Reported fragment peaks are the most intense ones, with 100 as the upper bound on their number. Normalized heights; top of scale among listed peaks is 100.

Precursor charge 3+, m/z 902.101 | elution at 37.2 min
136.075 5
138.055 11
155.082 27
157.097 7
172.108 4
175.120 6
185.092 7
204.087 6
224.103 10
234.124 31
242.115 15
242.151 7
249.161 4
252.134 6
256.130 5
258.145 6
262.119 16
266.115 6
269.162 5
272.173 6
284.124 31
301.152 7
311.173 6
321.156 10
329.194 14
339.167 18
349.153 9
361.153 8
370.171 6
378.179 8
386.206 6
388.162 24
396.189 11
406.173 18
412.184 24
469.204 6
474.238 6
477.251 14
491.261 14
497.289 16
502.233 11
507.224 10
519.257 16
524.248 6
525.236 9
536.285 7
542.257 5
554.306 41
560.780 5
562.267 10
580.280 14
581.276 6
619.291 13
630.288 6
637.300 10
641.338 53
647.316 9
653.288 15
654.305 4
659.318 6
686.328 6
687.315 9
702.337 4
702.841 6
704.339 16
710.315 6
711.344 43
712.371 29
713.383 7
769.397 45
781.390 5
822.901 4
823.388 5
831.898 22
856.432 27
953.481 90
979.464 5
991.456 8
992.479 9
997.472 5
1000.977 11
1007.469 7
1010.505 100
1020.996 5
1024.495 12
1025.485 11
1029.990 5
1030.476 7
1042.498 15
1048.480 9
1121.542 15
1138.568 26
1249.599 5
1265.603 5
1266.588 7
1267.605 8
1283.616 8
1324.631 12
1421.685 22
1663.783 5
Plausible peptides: {"[Carbamidomethyl]-GFSGLQGPPGSPGSPGEQGPSGASGPAGPR": "about even, 50%"}
Observed mass: 2703.281 Da
Matched peaks: y12 at 1010.505; y11 at 953.481; y7 at 641.338; y9 at 769.397; y16++ at 711.344; y6 at 554.306; a2 at 234.124; internal PGE at 284.124; y8 at 712.371; y10 at 856.432; internal GP at 155.082; y13 at 1138.568; b4-H2O at 388.162; internal PGEQ at 412.184; y19++ at 831.898; y16 at 1421.685; b4 at 406.173; internal PPGS at 339.167; b2 at 262.119; y5 at 497.289; b7 at 704.339; b5 at 519.257; b11 at 1042.498; b12-H2O at 1121.542; internal PGS at 242.115; a5 at 491.261; y3 at 329.194; y15 at 1324.631; b11-H2O at 1024.495; internal PGSPG at 396.189; y23++ at 1000.977; internal PGS-H2O at 224.103; a3 at 321.156; b3 at 349.153; b6 at 647.316; internal PGSPGE at 525.236; b7-NH3 at 687.315; y14 at 1267.605; a4 at 378.179; b14 at 1283.616; b14-NH3 at 1266.588; internal SP at 185.092; internal SP-CO at 157.097; internal LQ at 242.151; y2 at 272.173; y1 at 175.120; b7-H2O at 686.328; internal PGE-H2O at 266.115; internal SGL at 258.145; b6-NH3 at 630.288; internal SGLQ at 386.206; y16-H2O++ iso1 at 702.841; internal QGPS at 370.171; internal PGEQG at 469.204; internal GPP at 252.134; y13-H2O++ at 560.780; y19-NH3++ at 823.388; b14-H2O at 1265.603; y14-H2O at 1249.599; y16-H2O++ at 702.337; y19-H2O++ at 822.901; y15-NH3++ at 654.305

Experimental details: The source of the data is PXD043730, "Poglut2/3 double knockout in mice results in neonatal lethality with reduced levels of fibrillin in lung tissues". Sample source (organism): Mus musculus. Protein digestion was performed with trypsin. Instrument = Q Exactive; fragmentation = HCD.